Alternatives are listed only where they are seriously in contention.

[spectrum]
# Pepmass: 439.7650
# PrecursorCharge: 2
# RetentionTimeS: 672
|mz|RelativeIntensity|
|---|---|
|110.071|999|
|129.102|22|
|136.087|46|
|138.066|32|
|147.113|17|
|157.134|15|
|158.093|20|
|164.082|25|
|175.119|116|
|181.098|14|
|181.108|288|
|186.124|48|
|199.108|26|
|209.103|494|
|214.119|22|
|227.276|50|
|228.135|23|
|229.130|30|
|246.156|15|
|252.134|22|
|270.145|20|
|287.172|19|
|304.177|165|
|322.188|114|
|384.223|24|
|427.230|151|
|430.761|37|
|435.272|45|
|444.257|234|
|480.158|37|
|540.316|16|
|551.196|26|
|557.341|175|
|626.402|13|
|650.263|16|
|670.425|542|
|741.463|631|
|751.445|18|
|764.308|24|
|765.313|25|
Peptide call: HAIIPTAR (99%)
PTMs: none
Chemical formula: C39H67N13O10
Calculated monoisotopic mass: 877.5134 Da
Matched intensity: 90%
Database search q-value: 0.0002
Precursor neutral mass: 877.515 Da
Order not shown by the fragments: P5-T6
Peaks accounted for: {"immonium H": 110.071, "y7": 741.463, "y6": 670.425, "b2": 209.103, "a2": 181.108, "y4": 444.257, "y5": 557.341, "b3-H2O": 304.177, "y4-NH3": 427.230, "y1": 175.119, "b3": 322.188, "b4": 435.272, "precursor-H2O²⁺": 430.761, "y2-NH3": 229.130, "int. PT": 199.108, "y4-NH3²⁺": 214.119, "int. PTA-H2O": 252.134, "int. PTA": 270.145, "y1-NH3": 158.093, "y5-NH3": 540.316, "y2": 246.156, "int. PT-H2O": 181.098}

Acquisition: The enzyme used for digestion was trypsin. Dissociation method: HCD.